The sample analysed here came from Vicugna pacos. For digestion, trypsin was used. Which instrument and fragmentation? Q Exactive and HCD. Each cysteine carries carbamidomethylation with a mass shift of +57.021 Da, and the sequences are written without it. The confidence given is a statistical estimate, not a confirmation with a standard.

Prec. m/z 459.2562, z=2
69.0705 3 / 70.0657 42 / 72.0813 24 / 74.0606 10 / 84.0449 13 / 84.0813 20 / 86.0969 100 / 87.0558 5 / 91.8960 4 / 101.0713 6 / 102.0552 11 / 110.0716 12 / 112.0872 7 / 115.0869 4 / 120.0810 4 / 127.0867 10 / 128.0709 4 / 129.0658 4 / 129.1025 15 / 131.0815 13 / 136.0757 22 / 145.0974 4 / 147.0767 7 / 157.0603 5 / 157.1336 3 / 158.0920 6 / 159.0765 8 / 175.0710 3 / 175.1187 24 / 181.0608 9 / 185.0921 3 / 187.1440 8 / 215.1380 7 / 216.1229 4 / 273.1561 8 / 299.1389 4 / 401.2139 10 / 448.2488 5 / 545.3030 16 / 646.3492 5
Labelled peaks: y1 = 175.12, y4 = 545.30, y4^2+ = 273.16, y5 = 646.35, b2 = 159.08, y1-NH3 = 158.09, a2 = 131.08, immonium T = 74.06, immonium E-H2O = 84.04, immonium L/I = 86.10, immonium Q = 101.07, immonium E = 102.06, immonium R-NH3 = 112.09
Best match: SALTIEQR [95%]
Modifications: none
Matched intensity: 48%
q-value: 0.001
Protein: Protein Shroom2 isoform X1 (SHROOM2, A0ABM5CVP6)
Protein positions: 1512-1519
Taxon: Vicugna pacos
Precursor neutral mass: 916.498 Da
Order not fixed by the main ion series: S1-A2, I5-Q7